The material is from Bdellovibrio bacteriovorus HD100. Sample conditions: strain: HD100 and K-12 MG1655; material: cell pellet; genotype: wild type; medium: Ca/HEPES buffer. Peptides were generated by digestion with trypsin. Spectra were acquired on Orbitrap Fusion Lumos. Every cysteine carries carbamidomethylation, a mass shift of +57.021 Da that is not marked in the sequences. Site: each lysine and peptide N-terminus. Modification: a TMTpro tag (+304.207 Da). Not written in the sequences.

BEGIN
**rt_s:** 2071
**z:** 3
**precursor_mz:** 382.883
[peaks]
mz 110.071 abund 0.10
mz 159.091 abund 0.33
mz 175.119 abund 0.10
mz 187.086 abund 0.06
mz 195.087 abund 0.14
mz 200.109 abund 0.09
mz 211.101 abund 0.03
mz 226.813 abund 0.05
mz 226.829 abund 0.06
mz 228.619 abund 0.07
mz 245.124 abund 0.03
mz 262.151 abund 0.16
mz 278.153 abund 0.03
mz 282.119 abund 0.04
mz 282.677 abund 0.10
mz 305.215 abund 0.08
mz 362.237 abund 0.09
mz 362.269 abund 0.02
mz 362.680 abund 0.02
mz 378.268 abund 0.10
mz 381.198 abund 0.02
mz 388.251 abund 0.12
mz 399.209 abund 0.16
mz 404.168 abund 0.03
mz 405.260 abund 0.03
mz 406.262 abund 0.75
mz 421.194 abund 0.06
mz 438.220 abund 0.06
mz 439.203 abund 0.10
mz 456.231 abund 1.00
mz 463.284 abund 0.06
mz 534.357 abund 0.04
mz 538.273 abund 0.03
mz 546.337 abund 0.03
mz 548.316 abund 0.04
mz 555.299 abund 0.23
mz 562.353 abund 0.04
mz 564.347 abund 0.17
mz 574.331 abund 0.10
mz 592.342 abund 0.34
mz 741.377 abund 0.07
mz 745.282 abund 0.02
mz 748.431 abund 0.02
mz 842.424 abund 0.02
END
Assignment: TWVGHSR 0.99
Chemical formula: C45[13C]7H80N14[15N]2O13
Cleavages seen: 6 of 6
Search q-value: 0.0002
Taxon: Bdellovibrio bacteriovorus
Order not fixed by the main ion series: none
Peaks accounted for: y4 at 456.231; b1 at 406.262; b2 at 592.342; imm W at 159.091; y5 at 555.299; a2 at 564.347; y2 at 262.151; y3 at 399.209; internal GH at 195.087; y1 at 175.119; a1 at 378.268; y4-17 at 439.203; imm H at 110.071; b2-18 at 574.331; y3^2+ at 200.109; whole tag at 305.215; y4^2+ at 228.619; y6 at 741.377; y4-18 at 438.220; internal GHS at 282.119; y2-17 at 245.124; y5^2+ at 278.153; y5-17 at 538.273; y6-17^2+ at 362.680; b4 at 748.431; y3-18 at 381.198